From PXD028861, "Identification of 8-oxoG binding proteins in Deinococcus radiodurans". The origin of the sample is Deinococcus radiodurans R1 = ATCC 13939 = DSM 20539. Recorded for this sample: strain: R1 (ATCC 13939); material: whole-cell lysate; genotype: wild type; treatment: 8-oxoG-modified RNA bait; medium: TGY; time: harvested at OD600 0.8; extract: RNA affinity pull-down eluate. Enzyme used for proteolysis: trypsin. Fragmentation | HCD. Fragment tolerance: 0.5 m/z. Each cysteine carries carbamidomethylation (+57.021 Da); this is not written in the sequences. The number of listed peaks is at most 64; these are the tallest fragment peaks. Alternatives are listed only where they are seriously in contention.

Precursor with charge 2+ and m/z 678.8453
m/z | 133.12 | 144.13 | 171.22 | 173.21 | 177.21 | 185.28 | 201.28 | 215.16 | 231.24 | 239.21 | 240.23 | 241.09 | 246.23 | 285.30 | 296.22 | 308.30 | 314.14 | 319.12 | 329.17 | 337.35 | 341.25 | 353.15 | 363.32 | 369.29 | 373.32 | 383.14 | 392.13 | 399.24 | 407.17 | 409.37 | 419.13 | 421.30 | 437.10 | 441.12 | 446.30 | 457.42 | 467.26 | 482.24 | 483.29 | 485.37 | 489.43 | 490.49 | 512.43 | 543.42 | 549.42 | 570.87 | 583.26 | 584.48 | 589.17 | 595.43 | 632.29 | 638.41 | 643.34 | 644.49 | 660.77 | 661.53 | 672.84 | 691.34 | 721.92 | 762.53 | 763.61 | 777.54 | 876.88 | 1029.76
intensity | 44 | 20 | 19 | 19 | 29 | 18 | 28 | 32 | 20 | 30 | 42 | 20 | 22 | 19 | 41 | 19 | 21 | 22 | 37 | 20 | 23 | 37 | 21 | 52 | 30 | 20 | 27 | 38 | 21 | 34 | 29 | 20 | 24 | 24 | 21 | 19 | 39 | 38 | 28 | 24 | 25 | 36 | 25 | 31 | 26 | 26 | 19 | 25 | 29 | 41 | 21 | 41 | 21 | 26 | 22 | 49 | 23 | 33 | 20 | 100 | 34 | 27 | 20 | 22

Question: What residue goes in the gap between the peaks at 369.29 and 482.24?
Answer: The distance between the peaks is 112.95, which fits the residue mass of leucine or isoleucine (L/I), 113.08.

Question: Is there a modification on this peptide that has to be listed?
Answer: Yes; cyclisation to pyroglutamate on the N-terminus.

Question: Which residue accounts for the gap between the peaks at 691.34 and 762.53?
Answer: The gap comes to 71.19. The residue that fits is alanine (A), residue mass 71.04.

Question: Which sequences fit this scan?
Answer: (pyro)-QQELLAAMDQVK
Confidence in the match: confident, 99%
Other contenders: none in contention

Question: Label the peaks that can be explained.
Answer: y2 246.23 | y4 489.43 | y6 691.34 | y7 762.53 | b2 240.23 | b3 369.29 | b4 482.24 | b5 595.43 | a3 341.25 | y7 M+1 763.61

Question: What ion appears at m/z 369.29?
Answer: m/z 369.29 corresponds to b3, i.e. the first 3 residues (QQE), charge 1+.

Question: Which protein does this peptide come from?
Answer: Probable manganese-dependent inorganic pyrophosphatase (ppaC, Q9RRB7), residues 233 to 244.

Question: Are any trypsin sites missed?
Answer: The peptide contains none.

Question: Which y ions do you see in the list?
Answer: y2, y4, y6 and y7.